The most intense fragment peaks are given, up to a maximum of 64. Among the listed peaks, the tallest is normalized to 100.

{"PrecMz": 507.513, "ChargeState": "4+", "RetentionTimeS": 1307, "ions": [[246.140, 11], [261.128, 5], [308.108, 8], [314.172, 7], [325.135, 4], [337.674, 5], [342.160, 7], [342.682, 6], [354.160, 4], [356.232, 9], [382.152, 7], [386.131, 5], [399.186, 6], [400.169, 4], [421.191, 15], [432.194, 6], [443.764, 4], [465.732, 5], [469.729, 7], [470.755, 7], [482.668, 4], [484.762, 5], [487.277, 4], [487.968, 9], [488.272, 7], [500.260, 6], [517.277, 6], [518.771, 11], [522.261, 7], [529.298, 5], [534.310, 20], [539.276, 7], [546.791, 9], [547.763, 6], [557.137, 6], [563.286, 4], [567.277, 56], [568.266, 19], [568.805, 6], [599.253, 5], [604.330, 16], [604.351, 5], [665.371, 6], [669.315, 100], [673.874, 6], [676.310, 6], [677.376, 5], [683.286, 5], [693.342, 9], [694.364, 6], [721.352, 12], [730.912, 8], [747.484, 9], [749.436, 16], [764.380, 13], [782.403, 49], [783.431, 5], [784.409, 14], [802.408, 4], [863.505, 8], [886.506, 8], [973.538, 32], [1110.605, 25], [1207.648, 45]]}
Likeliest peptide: H(+57.02)FGPAPGVPHSHSKPYVR
Chance of being right: 25%
Runners-up: (+57.02)-HFGPAPGVPHSHSKPYVR 10%
The fragments leave the site open.
Neutral mass: 2026.023 Da
Peaks accounted for, taking the likeliest candidate:
mz,ion
342.16,b2
399.19,b3
487.28,y8 2+
488.27,PGVPH internal
518.77,b10-H2O 2+
534.31,y4
546.79,y9-H2O 2+
567.28,b5
604.33,y10 2+
721.35,b7
749.44,y6
802.41,b8-H2O
886.51,y7
973.54,y8
1110.61,y9
1207.65,y10

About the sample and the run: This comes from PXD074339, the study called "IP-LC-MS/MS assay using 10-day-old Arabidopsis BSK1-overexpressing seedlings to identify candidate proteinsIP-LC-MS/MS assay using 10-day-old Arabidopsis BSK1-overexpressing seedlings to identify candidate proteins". In terms of species, the sample is from Arabidopsis thaliana. Seedling proteins extracted in sucrose/Tris buffer, anti-GFP magnetic bead immunoprecipitation, DTT reduction, iodoacetamide alkylation, trypsin digestion; Easy-nLC 1200 coupled to timsTOF Pro LC-MS/MS. The sample: material: seedlings; time: 10 days; extract: anti-GFP immunoprecipitation. Digestion protease: trypsin. Setup: timsTOF Pro, CID.